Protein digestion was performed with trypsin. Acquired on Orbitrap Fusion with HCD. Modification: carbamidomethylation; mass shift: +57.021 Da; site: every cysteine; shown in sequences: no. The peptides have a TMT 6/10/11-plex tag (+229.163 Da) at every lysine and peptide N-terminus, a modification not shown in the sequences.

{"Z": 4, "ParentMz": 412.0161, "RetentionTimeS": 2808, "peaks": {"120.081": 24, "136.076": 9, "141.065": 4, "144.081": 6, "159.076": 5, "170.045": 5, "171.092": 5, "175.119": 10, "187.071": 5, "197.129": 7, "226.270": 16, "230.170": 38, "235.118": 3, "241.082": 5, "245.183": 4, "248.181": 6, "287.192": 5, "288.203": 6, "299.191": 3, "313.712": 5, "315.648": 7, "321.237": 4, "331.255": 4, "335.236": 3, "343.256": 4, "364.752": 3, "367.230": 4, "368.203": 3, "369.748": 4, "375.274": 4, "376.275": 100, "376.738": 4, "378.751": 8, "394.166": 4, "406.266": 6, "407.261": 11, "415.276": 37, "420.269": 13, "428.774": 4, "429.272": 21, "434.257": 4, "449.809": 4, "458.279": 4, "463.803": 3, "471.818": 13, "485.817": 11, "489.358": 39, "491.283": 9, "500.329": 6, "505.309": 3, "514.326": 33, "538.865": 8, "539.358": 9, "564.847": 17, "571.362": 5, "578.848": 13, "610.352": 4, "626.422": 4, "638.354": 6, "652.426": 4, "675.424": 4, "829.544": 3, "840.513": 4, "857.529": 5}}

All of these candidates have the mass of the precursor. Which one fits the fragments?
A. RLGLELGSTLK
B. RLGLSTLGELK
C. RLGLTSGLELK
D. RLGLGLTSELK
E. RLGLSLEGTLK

Option B, RLGLSTLGELK. Matches (b and y ions) = 5 for A, 11 for B, 8 for C, 6 for D and 6 for E.

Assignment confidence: 99%
Identified fragments: 376.275 is y1; 489.358 is y2; 245.183 is y2²⁺; 675.424 is y4; 335.236 is b4²⁺; 378.751 is b5²⁺; 857.529 is b6; 429.272 is b6²⁺; 485.817 is b7²⁺; 514.326 is b8²⁺; 578.848 is b9²⁺; 564.847 is y9-H2O²⁺; 652.426 is b4-NH3; 369.748 is b5-H2O²⁺; 840.513 is b6-NH3; 420.269 is b6-H2O²⁺; 829.544 is a6; 159.076 is internal-GE-CO; 187.071 is internal-GE; 230.170 is tag ion